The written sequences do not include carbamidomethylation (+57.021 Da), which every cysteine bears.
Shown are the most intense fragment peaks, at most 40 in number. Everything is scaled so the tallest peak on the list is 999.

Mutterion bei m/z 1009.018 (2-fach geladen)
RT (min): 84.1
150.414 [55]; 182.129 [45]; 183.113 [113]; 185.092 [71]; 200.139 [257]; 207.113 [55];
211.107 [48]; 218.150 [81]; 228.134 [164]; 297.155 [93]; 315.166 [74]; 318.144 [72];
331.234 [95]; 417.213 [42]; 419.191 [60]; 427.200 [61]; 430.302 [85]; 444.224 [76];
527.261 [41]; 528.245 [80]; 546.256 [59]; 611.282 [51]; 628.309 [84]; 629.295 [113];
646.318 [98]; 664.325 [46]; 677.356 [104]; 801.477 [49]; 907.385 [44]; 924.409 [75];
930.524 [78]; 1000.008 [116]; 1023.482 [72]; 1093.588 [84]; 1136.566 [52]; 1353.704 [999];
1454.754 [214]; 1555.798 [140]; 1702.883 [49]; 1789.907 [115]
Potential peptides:
#1 QVSFTTPYYENSAVVIAK - 99%
Modifications: none
Monoisotopic mass: 2016.0204 Da
Species: Escherichia coli
Precursor neutral mass: 2016.021 Da
Peak annotations:
* 200.139 = a2
* 211.107 = b2-NH3
* 218.150 = y2
* 228.134 = b2
* 297.155 = b3-H2O
* 315.166 = b3
* 331.234 = y3
* 430.302 = y4
* 444.224 = b4-H2O
* 546.256 = b5-NH3
* 646.318 = b6-H2O
* 664.325 = b6
* 677.356 = y12²⁺
* 801.477 = y8
* 930.524 = y9
* 1000.008 = precursor-H2O²⁺
* 1093.588 = y10
* 1353.704 = y12
* 1454.754 = y13
* 1555.798 = y14
* 1789.907 = y16

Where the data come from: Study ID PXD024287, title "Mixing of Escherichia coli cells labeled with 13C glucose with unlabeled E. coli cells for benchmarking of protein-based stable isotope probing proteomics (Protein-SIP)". The sample material stems from Escherichia coli. Recorded for this sample: strain: K-12; material: cell pellet; medium: M9 minimal medium with glucose. Proteolysis was carried out with trypsin. Fragment spectra were generated by HCD and measured on Q Exactive Plus.